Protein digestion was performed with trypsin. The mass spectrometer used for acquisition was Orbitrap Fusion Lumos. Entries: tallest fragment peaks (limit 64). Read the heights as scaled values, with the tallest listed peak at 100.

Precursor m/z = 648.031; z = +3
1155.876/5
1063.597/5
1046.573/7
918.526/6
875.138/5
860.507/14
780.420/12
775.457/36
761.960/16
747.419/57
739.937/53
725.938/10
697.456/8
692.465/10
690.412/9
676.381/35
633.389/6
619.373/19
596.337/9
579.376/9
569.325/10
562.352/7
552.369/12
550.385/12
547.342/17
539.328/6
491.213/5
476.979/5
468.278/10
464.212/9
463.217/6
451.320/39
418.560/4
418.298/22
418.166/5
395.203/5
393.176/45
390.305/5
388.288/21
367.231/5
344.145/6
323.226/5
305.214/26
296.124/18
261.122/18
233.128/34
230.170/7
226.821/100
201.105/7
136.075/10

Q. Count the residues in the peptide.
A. Residue count: 12.

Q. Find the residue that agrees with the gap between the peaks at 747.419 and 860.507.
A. The distance between the peaks is 113.088, which fits the residue mass of leucine or isoleucine (L/I), 113.084.

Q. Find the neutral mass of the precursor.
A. The expression (m/z − 1.00728) × 3 evaluates to 1941.071 Da.

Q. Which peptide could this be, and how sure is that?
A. [TMTpro]-IEEALGEK[TMTpro]APYN (0.99)

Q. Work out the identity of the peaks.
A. 747.42 (b4), 739.94 (b8++), 393.18 (y3), 775.46 (b9++), 676.38 (b3), 233.13 (int. PY-CO), 305.21 (whole tag), 418.30 (b1), 619.37 (int. GEK[TMTpro]), 261.12 (int. PY), 296.12 (y2), 547.34 (b2), 860.51 (b5), 136.08 (imm(Y)), 464.21 (y4), 690.41 (int. GEK[TMTpro]A), 562.35 (int. EK[TMTpro]), 1046.57 (b7), 633.39 (int. EK[TMTpro]A), 390.31 (a1)